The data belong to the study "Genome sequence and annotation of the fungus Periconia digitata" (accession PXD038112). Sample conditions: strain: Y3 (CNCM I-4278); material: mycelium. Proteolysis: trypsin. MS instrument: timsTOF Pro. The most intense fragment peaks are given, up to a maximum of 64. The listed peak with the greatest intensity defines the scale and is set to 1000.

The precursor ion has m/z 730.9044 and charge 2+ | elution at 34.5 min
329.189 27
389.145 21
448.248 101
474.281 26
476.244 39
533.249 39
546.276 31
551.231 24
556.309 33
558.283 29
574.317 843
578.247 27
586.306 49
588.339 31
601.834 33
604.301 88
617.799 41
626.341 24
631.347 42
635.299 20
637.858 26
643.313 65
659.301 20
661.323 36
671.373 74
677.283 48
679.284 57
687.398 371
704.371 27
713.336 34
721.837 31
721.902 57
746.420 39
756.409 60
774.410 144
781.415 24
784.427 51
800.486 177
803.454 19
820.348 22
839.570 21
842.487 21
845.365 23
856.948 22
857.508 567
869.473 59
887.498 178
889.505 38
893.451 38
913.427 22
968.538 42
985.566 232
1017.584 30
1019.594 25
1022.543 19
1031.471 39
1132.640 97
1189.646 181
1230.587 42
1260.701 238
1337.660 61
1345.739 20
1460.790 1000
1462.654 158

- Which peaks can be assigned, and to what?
  - 476.24: b5
- 556.31: y6-H2O
- 574.32: y6
- 586.31: b6-H2O
- 604.30: b6
- 643.31: b7-H2O
- 661.32: b7
- 687.40: y7
- 721.90: prec-H2O++
- 746.42: a8
- 756.41: b8-H2O
- 774.41: b8
- 800.49: y8
- 857.51: y9
- 869.47: b9-H2O
- 887.50: b9
- 968.54: y10-NH3
- 985.57: y10
- 1132.64: y11
- 1189.65: y12
- 1260.70: y13

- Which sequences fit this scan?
  SLAGFQGLLPGSVSK
Confidence in the match: 99%
Runners-up: none found

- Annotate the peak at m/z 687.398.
  The signal at m/z 687.398 is annotated y7: the last 7 residues (LPGSVSK), charge 1+.

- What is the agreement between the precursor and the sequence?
  The error is -6.3 ppm, given a calculated m/z of 730.9090.

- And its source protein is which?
  UspA domain-containing protein (PDIGIT_LOCUS13176, A0A9W4XQ02), residues 224 to 238.